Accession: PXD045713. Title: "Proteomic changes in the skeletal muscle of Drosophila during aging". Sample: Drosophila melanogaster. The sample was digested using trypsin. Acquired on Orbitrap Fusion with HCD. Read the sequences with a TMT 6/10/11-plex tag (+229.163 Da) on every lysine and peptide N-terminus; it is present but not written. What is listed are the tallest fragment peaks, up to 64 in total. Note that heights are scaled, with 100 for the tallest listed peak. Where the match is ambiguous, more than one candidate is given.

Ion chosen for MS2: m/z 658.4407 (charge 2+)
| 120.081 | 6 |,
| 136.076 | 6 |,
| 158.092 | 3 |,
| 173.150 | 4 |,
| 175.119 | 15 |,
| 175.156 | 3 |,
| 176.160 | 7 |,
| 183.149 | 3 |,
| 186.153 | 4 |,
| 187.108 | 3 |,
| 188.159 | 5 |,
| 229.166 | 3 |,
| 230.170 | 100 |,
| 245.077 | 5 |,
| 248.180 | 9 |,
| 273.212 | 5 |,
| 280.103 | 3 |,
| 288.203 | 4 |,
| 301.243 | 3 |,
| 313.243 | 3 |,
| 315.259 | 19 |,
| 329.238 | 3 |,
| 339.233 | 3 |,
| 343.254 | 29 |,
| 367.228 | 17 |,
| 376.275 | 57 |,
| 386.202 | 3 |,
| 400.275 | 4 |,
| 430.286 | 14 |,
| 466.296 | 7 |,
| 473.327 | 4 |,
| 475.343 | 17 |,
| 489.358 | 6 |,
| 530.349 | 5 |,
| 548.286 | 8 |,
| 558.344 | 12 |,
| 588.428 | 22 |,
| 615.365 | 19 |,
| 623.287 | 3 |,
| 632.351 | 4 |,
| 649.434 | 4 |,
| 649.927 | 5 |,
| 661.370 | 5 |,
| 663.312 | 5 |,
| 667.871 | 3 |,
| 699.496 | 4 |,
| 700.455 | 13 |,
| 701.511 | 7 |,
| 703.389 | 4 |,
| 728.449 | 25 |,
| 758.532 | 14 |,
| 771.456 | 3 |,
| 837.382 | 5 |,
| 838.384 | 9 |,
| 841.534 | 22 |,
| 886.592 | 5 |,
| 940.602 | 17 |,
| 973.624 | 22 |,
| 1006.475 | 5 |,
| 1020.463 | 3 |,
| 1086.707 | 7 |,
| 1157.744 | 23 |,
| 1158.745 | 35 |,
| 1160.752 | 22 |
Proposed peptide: LSQGILVK
Posterior probability: 99%
Not ruled out: nothing close
Molecular formula: C55[13C]8H112N12[15N]2O15
Mass error: +2.1 ppm
Matched intensity: 60%
Backbone bonds with an ion: 7 of 7
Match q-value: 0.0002
Annotated peaks: y1 +K at 376.275; y2 +V at 475.343; y3 +L at 588.428; y4 +I at 701.511; y5 +G at 758.532; y6 +Q at 886.592; y7 +S at 973.624; b1 +L at 343.254; b2 +S at 430.286; b3 +Q at 558.344; b4 +G at 615.365; b5 +I at 728.449; b6 +L at 841.534; b7 +V at 940.602; a1 at 315.259; a3 at 530.349; a5 at 700.455; parent-H2O^2+ at 649.434; parent-NH3^2+ at 649.927; int SQGI at 386.202; whole tag at 230.170